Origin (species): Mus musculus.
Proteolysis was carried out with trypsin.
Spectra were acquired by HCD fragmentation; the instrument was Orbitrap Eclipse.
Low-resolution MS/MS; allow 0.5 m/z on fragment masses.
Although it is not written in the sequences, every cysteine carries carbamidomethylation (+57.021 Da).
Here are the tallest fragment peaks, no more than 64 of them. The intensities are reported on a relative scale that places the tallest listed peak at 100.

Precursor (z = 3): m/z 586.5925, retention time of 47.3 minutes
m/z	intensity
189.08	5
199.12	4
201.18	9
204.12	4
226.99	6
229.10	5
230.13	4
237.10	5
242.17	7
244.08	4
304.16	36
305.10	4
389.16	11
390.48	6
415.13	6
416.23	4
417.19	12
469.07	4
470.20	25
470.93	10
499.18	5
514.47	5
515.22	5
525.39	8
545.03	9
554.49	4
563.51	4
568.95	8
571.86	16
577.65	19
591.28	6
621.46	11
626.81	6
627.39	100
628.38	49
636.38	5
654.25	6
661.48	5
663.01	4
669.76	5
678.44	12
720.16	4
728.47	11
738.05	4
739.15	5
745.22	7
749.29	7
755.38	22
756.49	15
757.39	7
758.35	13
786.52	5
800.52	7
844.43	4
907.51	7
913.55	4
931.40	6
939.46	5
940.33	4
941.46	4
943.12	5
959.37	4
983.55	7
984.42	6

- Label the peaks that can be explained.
  304.16 y(2), 571.86 y(8)++, 678.44 y(10)++, 728.47 y(5), 621.46 y(9)++, 591.28 y(4), 844.43 b(8)

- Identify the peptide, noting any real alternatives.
  EDGTNVNNWHWTER
Match confidence: 0.99
Alternative assignments: none found

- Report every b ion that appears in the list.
  b8.

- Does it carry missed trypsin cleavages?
  Zero missed sites.

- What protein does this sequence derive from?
  Activator of 90 kDa heat shock protein ATPase homolog 2 (Ahsa2, Q8N9S3), residues 17 to 30.

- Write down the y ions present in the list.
  y2, y4, y5, y8, y9 and y10.